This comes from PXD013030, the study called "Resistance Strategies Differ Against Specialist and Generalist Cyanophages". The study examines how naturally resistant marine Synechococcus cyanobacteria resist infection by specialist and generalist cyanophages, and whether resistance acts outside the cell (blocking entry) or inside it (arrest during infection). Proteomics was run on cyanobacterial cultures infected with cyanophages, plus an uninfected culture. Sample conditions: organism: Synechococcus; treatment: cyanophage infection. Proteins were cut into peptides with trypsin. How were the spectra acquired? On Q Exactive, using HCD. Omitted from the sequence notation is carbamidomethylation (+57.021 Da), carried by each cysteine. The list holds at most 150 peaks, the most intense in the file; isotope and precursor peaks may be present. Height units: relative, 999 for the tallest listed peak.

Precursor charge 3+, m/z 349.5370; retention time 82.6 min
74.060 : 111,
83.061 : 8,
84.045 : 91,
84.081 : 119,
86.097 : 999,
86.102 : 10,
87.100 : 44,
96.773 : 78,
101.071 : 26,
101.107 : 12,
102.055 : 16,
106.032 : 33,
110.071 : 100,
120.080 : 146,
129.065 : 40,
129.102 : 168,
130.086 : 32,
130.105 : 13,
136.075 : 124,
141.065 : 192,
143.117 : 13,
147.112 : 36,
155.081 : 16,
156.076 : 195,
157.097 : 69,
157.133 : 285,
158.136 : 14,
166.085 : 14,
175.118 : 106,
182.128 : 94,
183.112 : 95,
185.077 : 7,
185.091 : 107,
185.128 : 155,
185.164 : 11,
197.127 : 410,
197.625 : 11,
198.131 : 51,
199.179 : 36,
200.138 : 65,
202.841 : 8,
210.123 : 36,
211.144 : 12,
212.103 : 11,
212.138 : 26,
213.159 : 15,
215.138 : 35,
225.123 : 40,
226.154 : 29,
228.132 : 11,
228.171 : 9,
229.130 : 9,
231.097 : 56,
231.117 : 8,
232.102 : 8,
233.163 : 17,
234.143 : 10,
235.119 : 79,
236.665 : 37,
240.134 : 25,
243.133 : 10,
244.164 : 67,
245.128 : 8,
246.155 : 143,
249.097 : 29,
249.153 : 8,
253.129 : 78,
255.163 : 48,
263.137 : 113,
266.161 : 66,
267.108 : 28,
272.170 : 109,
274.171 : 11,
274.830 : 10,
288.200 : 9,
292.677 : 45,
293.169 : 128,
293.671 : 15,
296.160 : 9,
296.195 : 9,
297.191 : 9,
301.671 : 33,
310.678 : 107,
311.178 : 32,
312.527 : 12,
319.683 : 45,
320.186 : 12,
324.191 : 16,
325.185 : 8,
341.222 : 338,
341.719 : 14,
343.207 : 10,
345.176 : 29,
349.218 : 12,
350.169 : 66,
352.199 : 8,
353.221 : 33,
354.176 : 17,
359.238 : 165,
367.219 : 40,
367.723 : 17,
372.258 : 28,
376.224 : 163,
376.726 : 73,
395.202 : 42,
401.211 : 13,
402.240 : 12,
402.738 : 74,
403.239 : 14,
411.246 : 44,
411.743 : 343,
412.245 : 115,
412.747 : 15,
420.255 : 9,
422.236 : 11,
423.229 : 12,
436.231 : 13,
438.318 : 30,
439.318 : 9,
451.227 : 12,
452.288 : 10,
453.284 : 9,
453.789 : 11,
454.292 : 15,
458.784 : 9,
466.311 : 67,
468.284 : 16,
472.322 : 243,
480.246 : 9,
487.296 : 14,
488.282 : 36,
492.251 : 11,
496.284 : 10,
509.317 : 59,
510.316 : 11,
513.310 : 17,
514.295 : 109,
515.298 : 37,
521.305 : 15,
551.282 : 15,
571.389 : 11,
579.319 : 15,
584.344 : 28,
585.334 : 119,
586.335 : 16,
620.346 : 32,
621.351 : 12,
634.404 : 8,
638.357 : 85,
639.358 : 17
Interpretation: [Gln->pyro-Glu]-QLALEHKPK, 0.99
Mods: cyclisation to pyroglutamate on the N-terminus | Mass error: -2.7 ppm | Matched intensity: 44% | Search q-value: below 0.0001 | Order not shown by the fragments: none
Interpreted peaks:
74.060  y1^2
84.045  a1
84.081  imm. K-NH3
86.097  imm. L/I
87.100  imm. L/I iso1
101.071  imm. Q
101.107  imm. K
102.055  imm. E
110.071  imm. H
129.102  y1-H2O
130.086  y1-NH3
130.105  y1-H2O iso1
147.112  y1
197.127  a2
198.131  a2 iso1
225.123  b2
226.154  y2-H2O
244.164  y2
255.163  y4^2
274.830  y7^3
296.160  b3
310.678  y5-H2O^2
311.178  y5-H2O^2 iso1
312.527  y8^3
319.683  y5^2
320.186  y5^2 iso1
367.219  y6-H2O^2
367.723  y6-H2O^2 iso1
372.258  y3
376.224  y6^2
376.726  y6^2 iso1
395.202  internal-EHK
402.738  y7-H2O^2
403.239  y7-H2O^2 iso1
411.743  y7^2
412.245  y7^2 iso1
412.747  y7^2 iso2
451.227  internal-ALEH
468.284  y8^2
492.251  internal-EHKP
509.317  y4
510.316  y4 iso1
620.346  y5-H2O
621.351  y5-H2O iso1
638.357  y5
639.358  y5 iso1